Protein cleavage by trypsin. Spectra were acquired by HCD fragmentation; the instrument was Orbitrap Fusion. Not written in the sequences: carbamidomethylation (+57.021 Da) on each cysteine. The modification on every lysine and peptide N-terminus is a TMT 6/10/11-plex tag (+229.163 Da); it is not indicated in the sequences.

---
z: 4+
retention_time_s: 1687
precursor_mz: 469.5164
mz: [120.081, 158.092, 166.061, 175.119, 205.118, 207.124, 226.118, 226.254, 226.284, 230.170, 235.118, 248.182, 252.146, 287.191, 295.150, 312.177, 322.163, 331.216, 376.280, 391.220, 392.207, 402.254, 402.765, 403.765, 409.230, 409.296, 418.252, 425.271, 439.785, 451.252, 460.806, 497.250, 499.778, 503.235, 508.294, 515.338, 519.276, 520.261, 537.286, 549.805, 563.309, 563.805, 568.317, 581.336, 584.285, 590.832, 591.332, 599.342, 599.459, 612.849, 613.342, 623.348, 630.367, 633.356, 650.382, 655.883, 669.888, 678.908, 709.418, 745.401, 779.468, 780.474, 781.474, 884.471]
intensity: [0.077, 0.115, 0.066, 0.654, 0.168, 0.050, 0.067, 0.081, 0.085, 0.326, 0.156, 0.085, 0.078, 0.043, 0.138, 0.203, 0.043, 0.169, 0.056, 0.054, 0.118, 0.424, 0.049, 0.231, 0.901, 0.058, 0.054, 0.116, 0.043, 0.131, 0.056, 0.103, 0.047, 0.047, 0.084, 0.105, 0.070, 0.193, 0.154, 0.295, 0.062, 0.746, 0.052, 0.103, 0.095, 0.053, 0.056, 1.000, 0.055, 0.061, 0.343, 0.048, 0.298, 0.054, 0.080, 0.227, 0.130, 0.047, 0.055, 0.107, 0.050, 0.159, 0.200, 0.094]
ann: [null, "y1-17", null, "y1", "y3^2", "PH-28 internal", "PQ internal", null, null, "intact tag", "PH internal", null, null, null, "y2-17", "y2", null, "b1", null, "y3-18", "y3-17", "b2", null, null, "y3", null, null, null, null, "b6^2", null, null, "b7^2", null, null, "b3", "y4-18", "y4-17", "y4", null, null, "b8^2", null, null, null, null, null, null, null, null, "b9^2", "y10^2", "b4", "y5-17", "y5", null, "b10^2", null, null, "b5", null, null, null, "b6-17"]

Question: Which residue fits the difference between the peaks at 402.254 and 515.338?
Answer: The gap amounts to 113.084; the matching residue is leucine or isoleucine (L/I) at residue mass 113.084.

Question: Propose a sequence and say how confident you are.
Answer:
* TALDDRPQVLQPHR, 0.99

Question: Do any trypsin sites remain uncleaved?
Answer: Missed sites: 0.

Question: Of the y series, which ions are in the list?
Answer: y1, y2, y3, y4, y5 and y10.

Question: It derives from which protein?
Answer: Zinc finger and BTB domain-containing protein 21 (ZBTB21, Q9ULJ3), residues 393 to 406.

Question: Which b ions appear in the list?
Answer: b1, b2, b3, b4, b5, b6, b7, b8, b9 and b10.